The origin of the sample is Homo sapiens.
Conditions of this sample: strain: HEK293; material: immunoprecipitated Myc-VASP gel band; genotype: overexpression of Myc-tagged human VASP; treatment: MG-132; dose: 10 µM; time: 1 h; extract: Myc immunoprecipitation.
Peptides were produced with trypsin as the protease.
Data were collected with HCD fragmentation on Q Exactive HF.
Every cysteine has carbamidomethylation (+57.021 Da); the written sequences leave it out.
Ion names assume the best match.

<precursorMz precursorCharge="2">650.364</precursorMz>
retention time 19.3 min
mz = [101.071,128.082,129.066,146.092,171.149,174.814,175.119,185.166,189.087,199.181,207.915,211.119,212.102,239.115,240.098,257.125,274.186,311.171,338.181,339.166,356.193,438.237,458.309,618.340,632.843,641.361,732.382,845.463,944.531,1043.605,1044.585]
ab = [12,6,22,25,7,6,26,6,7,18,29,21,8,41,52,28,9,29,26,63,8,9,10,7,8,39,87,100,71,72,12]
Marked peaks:
* 175.119 = y1
* 274.186 = y2
* 458.309 = y4
* 618.340 = y5
* 732.382 = y6
* 845.463 = y7
* 944.531 = y8
* 1043.605 = y9
* 257.125 = b2
* 356.193 = b3
* 239.115 = b2-18
* 240.098 = b2-17
* 338.181 = b3-18
* 339.166 = b3-17
* 438.237 = b4-17
* 101.071 = a1
* 641.361 = prec-18(2+)
Call: QQVVINCAIVR (near certain)
PTMs: only the fixed ones | Molecular formula: C55H98N18O16S | Calculated mass: 1298.7129 Da | Intensity explained: 77% | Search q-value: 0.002 | Protein match: Vasodilator-stimulated phosphoprotein (VASP, P50552) | Position in protein: 58-68 | Protein's organism: Homo sapiens | Precursor neutral mass: 1298.713 Da | Order not fixed by the main ion series: A8-I9